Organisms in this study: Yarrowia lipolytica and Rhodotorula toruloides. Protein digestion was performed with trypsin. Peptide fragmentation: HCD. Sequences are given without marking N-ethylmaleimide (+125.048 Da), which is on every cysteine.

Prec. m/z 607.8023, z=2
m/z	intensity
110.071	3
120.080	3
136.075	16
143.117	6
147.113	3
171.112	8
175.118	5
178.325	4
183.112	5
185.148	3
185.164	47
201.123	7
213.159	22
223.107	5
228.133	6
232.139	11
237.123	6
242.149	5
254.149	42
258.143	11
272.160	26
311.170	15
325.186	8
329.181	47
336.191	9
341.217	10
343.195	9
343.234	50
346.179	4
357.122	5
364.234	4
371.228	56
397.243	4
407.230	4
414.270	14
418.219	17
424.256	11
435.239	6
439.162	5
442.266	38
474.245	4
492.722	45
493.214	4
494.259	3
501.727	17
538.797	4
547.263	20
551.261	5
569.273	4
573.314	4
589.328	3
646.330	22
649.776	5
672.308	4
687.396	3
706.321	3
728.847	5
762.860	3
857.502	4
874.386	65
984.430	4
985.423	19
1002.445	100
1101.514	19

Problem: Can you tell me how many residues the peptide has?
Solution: Number of residues: 9.

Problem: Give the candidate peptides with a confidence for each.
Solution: IVQCVEWGR
Assignment confidence: 99%
Other contenders: none found

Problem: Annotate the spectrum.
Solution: 175.118 = y1+, 232.139 = y2+, 418.219 = y3+, 547.263 = y4+, 646.330 = y5+, 874.386 = y6+, 1002.445 = y7+, 501.727 = y7++, 1101.514 = y8+, 551.261 = y8++, 213.159 = b2+, 341.217 = b3+, 569.273 = b4+, 984.430 = y7-H2O+, 985.423 = y7-NH3+, 492.722 = y7-H2O++, 493.214 = y7-NH3++, 185.164 = a2+, 228.133 = VQ internal, 357.122 = QC internal

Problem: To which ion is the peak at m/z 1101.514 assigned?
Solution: The peak at m/z 1101.514 is y8+: the last 8 residues (VQCVEWGR), charge 1+.

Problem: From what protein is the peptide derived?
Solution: BY PROTMAP: gi|472585001|gb|EMS22576.1| Heterokaryon incompatibility Het-C family protein [Rhodosporidium toruloides NP11] gi|647400862|emb|CDR46688.1| RHTO0S13e00210g1_1 [Rhodosporidium toruloides] (FGENESH: predicted gene_3.270, A0A0K3CAQ1, Rhodotorula toruloides), residues 200 to 208 (shared; other genes: 1).

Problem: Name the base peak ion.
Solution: Ion: y7+. m/z: 1002.445. Corresponds to the last 7 residues (QCVEWGR), charge 1+.